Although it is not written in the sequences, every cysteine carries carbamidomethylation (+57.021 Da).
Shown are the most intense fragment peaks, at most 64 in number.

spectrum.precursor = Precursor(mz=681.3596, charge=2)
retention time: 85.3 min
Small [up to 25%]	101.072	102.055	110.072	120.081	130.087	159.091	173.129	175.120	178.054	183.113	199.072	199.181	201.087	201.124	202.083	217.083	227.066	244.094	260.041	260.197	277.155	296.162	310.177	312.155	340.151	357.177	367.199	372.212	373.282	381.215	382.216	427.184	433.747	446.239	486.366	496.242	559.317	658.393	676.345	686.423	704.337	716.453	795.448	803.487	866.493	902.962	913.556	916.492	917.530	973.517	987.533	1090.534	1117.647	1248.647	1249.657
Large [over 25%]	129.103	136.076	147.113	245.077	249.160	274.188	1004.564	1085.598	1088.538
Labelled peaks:
175.120	y1 +R
274.188	y2 +V
446.239	y4 +GD
559.317	y5 +I
658.393	y6 +V
795.448	y7 +H
866.493	y8 +A
433.747	y8^2
296.162	b3 +(-17.03)-QAL
367.199	b4 +A
496.242	b5 +E
704.337	b7 +AH
916.492	b9 +VI
973.517	b10 +G
1088.538	b11 +D
676.345	a7
101.072	imm(Q)
102.055	imm(E)
110.072	imm(H)
Possible identities:
  (-17.03)-QALAEAHVIGDVR - 90%
Calculated monoisotopic mass: 1360.7099 Da; Precursor error: -3.9 ppm; Cleavages seen: 10 of 12; From protein: Multiple RNA-binding domain-containing protein 1 (MRD1, Q06106); Protein positions: 495-507; Species: Saccharomyces cerevisiae; Order not shown by the fragments: Q1-L3
Likely co-fragmented peptide: EDISNSTEILLK, 2+, precursor 681.36. Ions: y1 147.113, b2 245.077, y2 260.197, y3 373.282, y4 486.366, y6 716.453, y7 803.487, y8 917.530, y9 1004.564, y10 1117.647

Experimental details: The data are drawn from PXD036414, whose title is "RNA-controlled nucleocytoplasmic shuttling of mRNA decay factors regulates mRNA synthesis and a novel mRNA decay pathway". Sample organism: Saccharomyces cerevisiae. Recorded for this sample: treatment: anti-FLAG pull-down (bait Xrn1-FLAG); extract: SDS-PAGE in-gel tryptic digest. Digestion was done with trypsin. Fragmentation by HCD; spectra measured on Q Exactive.